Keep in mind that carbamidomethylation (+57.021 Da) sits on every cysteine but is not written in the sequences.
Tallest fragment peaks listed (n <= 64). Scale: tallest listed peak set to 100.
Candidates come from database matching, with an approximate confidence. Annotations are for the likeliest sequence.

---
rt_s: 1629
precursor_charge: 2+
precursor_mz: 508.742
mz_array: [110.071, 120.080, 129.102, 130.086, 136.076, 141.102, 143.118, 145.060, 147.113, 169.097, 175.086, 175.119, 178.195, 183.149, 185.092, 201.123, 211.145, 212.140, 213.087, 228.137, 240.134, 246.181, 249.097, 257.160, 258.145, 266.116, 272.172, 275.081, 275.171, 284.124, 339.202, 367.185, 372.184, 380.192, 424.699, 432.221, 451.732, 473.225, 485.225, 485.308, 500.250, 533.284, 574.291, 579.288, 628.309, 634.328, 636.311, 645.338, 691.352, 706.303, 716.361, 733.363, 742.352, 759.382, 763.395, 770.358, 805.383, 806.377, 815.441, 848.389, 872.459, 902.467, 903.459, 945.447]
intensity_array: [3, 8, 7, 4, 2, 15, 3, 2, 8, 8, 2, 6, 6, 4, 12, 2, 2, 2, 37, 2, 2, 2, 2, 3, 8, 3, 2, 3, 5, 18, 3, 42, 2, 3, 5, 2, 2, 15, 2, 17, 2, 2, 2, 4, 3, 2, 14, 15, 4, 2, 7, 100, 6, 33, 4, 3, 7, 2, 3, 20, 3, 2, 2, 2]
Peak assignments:
m/z 120.080: Imm-F
m/z 141.102: a2+
m/z 169.097: b2+
m/z 175.119: y1+
m/z 185.092: internal-PD-CO
m/z 213.087: internal-PD
m/z 266.116: b3-H2O+
m/z 284.124: b3+
m/z 367.185: y6++
m/z 424.699: y7++
m/z 432.221: y3+
m/z 473.225: y8++
m/z 579.288: y4+
m/z 636.311: y5+
m/z 733.363: y6+
m/z 848.389: y7+
m/z 945.447: y8+
Top candidate: APDPGFQER
Confidence in the match: high, 99%
Modifications: none
Elemental formula: C44H65N13O15
Share of listed intensity explained: 60%
Bonds covered: 7 of 8
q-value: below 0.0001
Protein match: Dipeptidyl peptidase 2 (DPP7, Q9UHL4)
Protein positions: 26-34
Order taken from the database: Q7-E8
Likely also present: SGINCPIQK, 2+, precursor 508.76. Ions: b2+ 145.060, y1+ 147.113, b3+ 258.145, y2+ 275.171, y4+ 485.308, y5+ 645.338, b7+ 742.352, y6+ 759.382

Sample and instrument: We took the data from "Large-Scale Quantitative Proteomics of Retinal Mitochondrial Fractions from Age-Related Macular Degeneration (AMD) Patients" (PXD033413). Species sampled: Homo sapiens. Experimental condition: material: retinal pigment epithelium, organelle-enriched fraction; clinical group: no AMD (Minnesota Grading System stage 1). Digestion: trypsin. The data come from Orbitrap Fusion Lumos.